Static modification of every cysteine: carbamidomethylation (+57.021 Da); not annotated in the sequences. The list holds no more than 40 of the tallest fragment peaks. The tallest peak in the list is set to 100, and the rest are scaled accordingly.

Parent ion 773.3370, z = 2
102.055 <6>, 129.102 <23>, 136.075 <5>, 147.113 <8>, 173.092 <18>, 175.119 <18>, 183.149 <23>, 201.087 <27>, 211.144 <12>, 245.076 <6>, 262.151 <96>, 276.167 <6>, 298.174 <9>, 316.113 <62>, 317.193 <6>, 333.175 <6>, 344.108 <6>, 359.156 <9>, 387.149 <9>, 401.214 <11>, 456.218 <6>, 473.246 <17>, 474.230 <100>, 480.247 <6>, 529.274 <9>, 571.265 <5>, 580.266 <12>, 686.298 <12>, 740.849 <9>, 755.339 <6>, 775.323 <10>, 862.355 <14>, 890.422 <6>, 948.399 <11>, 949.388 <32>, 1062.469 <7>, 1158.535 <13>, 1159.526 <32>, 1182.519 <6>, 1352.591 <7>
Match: AEDAPLSSGEDPN(deam)SR
Probability: 0.99
Mods: deamidation on N13; Theoretical neutral mass: 1544.6591 Da; Mass error: +0.3 ppm; Backbone bonds with an ion: 10 of 14; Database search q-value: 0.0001; From protein: Specifically androgen-regulated gene protein (SARG, Q9BW04); Species: Homo sapiens; Measured neutral mass: 1544.659 Da; Residues whose order the peaks leave open: A1-E2, G9-D11, P12-N13
Assigned peaks: 102.055 [immonium E], 173.092 [a2+], 175.119 [y1+], 183.149 [PL-CO internal], 201.087 [b2+], 211.144 [PL internal], 245.076 [ED internal], 262.151 [y2+], 298.174 [PLS internal], 316.113 [b3+], 359.156 [a4+], 387.149 [b4+], 456.218 [y4-H2O+], 474.230 [y4+], 571.265 [y11-H2O++], 580.266 [y11++], 775.323 [y7+], 862.355 [y8+], 949.388 [y9+], 1062.469 [y10+], 1159.526 [y11+]

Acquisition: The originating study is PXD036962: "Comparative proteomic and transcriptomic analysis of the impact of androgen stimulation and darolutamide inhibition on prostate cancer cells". Taxonomy: Homo sapiens. Experimental condition: strain: VCaP; material: prostate cancer cell line. Proteolytic enzyme: trypsin. Acquisition: HCD on Q Exactive Plus.